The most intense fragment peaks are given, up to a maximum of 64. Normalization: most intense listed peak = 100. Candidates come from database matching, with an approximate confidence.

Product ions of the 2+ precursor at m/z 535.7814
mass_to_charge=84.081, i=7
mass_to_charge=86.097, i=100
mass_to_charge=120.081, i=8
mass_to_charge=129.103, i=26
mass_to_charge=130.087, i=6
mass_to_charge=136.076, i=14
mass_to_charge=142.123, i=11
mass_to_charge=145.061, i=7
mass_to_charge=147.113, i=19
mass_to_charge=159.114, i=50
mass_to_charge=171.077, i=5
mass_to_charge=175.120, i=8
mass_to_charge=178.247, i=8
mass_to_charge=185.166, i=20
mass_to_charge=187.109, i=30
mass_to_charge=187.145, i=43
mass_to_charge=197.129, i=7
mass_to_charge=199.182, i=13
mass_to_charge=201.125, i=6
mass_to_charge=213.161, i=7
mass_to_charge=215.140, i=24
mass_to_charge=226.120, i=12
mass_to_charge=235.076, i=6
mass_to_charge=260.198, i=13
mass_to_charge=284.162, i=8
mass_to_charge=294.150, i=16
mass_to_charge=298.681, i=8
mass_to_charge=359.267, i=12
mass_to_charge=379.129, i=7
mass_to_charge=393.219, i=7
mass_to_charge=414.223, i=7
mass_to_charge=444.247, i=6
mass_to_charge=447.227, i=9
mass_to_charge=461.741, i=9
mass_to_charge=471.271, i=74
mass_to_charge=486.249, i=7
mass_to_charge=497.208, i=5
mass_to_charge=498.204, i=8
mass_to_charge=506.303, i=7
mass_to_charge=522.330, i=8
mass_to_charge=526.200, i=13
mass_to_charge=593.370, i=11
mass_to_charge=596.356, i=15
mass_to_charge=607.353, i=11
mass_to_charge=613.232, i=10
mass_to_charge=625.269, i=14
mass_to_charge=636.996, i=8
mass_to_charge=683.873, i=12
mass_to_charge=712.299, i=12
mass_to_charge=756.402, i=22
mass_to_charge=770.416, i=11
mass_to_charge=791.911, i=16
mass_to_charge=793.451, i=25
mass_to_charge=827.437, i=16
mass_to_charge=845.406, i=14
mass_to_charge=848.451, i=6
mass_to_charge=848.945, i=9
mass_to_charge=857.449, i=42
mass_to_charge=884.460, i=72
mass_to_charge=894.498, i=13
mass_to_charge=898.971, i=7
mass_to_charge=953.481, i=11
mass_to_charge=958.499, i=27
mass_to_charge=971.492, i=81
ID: VSGAM(+31.99)AYVLK - 0.90
Chemical formula: C47H79N11O15S; Cleavages seen: 9 of 9; Measured neutral mass: 1069.548 Da; Stretches of unproven order: none
Labelled peaks:
ion	m/z
imm. K-NH3	84.081
imm. L/I	86.097
y_1-H2O	129.103
y_1-NH3	130.087
imm. Y	136.076
internal SG	145.061
y_1	147.113
a_2	159.114
internal VL-CO	185.166
b_2	187.109
internal VL	213.161
b_3-H2O	226.120
internal AM(+31.99)	235.076
y_2	260.198
y_3	359.267
internal SGAM(+31.99)	379.129
y_7^2	414.223
y_9^2	486.249
internal M(+31.99)AYV	497.208
y_4	522.330
y_5	593.370
b_7	712.299
y_6	756.402
y_7	827.437
y_8	884.460
y_9-H2O	953.481
y_9	971.492

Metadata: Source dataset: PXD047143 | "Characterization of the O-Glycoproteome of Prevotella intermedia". Species of origin: Prevotella intermedia ATCC 25611 = DSM 20706. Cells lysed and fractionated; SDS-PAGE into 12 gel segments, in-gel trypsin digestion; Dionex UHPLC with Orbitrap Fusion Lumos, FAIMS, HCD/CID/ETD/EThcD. Sample details: strain: ATCC 25611. Enzymatic digestion was performed using trypsin. Run on Orbitrap Fusion Lumos.